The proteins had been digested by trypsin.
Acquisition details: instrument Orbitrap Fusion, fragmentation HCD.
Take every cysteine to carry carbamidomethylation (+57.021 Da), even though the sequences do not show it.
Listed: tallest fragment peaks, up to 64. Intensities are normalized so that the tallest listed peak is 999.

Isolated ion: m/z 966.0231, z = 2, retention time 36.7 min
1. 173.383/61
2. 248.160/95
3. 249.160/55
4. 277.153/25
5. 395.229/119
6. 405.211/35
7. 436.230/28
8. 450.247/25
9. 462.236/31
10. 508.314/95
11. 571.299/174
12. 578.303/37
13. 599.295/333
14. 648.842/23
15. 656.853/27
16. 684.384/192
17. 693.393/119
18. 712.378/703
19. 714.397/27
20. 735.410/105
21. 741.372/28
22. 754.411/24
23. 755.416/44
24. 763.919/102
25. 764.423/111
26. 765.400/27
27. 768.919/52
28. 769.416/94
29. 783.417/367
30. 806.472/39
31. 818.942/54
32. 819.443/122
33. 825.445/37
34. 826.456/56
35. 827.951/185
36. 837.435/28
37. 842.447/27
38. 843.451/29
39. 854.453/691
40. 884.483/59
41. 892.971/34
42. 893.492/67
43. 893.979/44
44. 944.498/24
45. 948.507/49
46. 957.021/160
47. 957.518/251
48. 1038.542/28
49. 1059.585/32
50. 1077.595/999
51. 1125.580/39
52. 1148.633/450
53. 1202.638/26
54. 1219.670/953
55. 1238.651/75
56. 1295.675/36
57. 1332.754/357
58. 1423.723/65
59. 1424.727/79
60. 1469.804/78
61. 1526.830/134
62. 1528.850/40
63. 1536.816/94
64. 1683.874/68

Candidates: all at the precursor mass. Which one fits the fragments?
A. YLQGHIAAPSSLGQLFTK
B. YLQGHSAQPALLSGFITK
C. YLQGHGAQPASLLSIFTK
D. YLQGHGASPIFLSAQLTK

Answer: A

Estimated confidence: confident, 99%
Assigned peaks: 248.160 = y2, 395.229 = y3, 508.314 = y4, 693.393 = y6, 806.472 = y7, 1077.595 = y10, 1148.633 = y11, 1219.670 = y12, 1332.754 = y13, 1469.804 = y14, 735.410 = y14^2, 1526.830 = y15, 763.919 = y15^2, 827.951 = y16^2, 884.483 = y17^2, 277.153 = b2, 405.211 = b3, 462.236 = b4, 599.295 = b5, 712.378 = b6, 783.417 = b7, 854.453 = b8, 1038.542 = b10, 1125.580 = b11, 1238.651 = b12, 1295.675 = b13, 1423.723 = b14, 1536.816 = b15, 768.919 = b15^2, 1683.874 = b16, 842.447 = b16^2, 892.971 = b17^2, 1059.585 = y10-H2O, 1202.638 = y12-NH3, 755.416 = y15-NH3^2, 818.942 = y16-H2O^2, 819.443 = y16-NH3^2, 765.400 = b7-H2O, 837.435 = b8-NH3, 249.160 = a2, 571.299 = a5, 684.384 = a6, 826.456 = a8, 957.021 = precursor-H2O^2, 957.518 = precursor-NH3^2, 436.230 = internal LQGH, 764.423 = y15^2+i, 769.416 = b15^2+i, 1424.727 = b14+i